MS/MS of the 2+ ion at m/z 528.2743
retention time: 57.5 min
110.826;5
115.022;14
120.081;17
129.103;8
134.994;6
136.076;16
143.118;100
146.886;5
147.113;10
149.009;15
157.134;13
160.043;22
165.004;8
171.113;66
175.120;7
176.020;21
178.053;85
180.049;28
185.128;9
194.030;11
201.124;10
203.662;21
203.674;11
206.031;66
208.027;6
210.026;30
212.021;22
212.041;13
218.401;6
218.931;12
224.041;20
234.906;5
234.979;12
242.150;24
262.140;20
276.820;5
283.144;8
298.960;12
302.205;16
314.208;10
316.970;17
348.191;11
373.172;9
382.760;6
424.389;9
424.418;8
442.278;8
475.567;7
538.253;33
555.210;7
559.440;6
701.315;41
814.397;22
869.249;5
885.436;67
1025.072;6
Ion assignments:
  147.113 y1 +K
  262.140 y2 +D
  538.253 y4 +FE
  701.315 y5 +Y
  814.397 y6 +L
  885.436 y7 +A
  171.113 b2 +AV
  242.150 b3 +A
  129.103 y1-H2O
  373.172 y3-H2O
  143.118 a2
  157.134 internal AL-CO
  185.128 internal AL
  348.191 internal ALY
  555.210 internal YFED
  120.081 imm(F)
  136.076 imm(Y)
Putative peptide: AVALYFEDK, high
Elemental formula: C50H74N10O15; Mass error: +0.5 ppm; Share of listed intensity explained: 45%; Precursor neutral mass: 1054.534 Da; Order not shown by the fragments: A1-V2, F6-E7

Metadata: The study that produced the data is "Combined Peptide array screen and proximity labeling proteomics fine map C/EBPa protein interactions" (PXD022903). Species sampled: Homo sapiens. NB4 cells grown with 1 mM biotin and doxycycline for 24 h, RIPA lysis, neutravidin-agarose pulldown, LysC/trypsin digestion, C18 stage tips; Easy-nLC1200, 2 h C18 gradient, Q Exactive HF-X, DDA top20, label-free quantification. The sample: strain: NB4; material: cells; extract: neutravidin pulldown of biotinylated proteins; method: BioID, label-free DDA, Q Exactive HF-X. The proteins were cleaved with trypsin. Dissociation method: HCD.